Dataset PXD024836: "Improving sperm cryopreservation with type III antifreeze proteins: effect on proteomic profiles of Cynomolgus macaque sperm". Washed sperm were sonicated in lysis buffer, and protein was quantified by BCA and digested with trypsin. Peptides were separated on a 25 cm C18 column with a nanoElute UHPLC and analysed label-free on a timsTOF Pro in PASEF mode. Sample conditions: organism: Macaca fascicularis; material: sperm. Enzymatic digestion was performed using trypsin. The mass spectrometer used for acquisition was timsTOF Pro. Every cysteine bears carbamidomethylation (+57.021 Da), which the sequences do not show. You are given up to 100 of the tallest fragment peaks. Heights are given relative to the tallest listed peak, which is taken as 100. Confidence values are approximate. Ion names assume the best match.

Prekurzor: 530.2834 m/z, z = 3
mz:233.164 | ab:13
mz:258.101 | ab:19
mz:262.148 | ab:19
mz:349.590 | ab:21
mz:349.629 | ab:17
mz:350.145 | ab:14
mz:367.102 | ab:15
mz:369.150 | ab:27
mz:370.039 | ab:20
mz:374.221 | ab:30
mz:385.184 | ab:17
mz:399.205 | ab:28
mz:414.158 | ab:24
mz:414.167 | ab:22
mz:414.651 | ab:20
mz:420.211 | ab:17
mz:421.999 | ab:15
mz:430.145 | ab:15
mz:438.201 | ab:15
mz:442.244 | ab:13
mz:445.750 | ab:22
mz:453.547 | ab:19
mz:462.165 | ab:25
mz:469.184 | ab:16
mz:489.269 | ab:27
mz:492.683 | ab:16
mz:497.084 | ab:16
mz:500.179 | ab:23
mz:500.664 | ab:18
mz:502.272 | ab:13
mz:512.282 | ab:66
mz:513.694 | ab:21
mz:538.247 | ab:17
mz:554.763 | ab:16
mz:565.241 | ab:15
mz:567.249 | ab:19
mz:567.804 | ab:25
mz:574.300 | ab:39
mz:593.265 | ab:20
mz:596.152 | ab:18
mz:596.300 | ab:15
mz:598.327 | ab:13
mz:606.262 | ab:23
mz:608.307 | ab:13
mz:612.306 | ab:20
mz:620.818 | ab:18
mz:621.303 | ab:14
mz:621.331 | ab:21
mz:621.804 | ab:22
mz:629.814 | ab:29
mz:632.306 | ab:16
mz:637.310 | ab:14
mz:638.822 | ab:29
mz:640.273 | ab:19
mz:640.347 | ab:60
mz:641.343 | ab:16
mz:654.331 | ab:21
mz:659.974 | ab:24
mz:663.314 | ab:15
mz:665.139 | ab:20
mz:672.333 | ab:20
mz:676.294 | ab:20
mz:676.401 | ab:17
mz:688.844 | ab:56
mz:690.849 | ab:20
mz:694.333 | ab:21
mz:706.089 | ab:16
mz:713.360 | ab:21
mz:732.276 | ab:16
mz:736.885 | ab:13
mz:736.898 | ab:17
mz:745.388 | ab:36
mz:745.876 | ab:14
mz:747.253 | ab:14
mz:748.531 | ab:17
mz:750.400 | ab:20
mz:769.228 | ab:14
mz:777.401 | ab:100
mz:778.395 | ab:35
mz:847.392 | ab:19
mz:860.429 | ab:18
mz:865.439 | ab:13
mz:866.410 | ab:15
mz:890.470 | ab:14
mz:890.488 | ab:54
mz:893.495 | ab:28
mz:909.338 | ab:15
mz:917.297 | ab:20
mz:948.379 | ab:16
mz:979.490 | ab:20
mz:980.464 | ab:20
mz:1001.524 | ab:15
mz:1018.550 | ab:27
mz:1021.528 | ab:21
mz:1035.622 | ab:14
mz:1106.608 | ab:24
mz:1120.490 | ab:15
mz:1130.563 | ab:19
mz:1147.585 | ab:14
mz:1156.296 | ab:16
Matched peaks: 262.148 [y2], 399.205 [y3], 512.282 [y4], 640.347 [y5], 777.401 [y6], 890.488 [y7], 445.750 [y7(2+)], 1018.550 [y8], 1147.585 [y9], 574.300 [y9(2+)], 688.844 [y11(2+)], 745.388 [y12(2+)], 1001.524 [y8-NH3], 1130.563 [y9-NH3], 629.814 [y10-NH3(2+)], 736.885 [y12-NH3(2+)]
Likeliest peptide: VLTQEQLHQLHSR (99%)
Modifications: none | Formula: C68H113N23O21 | Theoretical neutral mass: 1587.8481 Da | Order taken from the database: T3-Q4, S12-R13